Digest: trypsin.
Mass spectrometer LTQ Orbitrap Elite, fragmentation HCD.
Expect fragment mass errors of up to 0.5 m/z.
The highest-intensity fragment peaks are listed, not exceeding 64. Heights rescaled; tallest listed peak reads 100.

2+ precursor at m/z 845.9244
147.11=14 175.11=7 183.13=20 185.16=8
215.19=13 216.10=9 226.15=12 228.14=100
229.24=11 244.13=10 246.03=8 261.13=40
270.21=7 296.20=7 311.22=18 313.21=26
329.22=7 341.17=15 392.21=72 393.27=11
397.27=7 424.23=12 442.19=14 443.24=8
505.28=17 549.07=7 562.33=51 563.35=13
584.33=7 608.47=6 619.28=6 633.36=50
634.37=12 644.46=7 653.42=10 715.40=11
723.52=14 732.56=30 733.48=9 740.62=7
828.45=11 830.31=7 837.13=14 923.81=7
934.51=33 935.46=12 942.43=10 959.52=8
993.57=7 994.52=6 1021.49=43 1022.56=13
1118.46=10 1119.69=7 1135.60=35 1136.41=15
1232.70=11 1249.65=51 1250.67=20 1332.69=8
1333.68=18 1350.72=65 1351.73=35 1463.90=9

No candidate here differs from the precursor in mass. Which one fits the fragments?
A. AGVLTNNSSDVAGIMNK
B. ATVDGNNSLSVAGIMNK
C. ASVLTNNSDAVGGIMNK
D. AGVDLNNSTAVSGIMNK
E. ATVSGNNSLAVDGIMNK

A = AGVLTNNSSDVAGIMNK.

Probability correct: 99%
Assigned peaks:
ion	m/z
y1	147.11
b3	228.14
y2-NH3	244.13
y2	261.13
a4	313.21
b4	341.17
y3	392.21
y3 isotope	393.27
b5-H2O	424.23
b5	442.19
y4	505.28
y5	562.33
y5 isotope	563.35
y6	633.36
y6 isotope	634.37
b7-NH3	653.42
y7-NH3	715.40
y14-H2O(2+)	723.52
y7 or y14(2+)	732.56
y8-NH3	830.31
p-H2O(2+)	837.13
y9	934.51
y9 isotope	935.46
b10-NH3	942.43
b10	959.52
y10	1021.49
y10 isotope	1022.56
y11-NH3	1118.46
y11	1135.60
y11 isotope	1136.41
y12	1249.65
y12 isotope	1250.67
y13-H2O	1332.69
y13-NH3	1333.68
y13	1350.72
y13 isotope	1351.73
y14	1463.90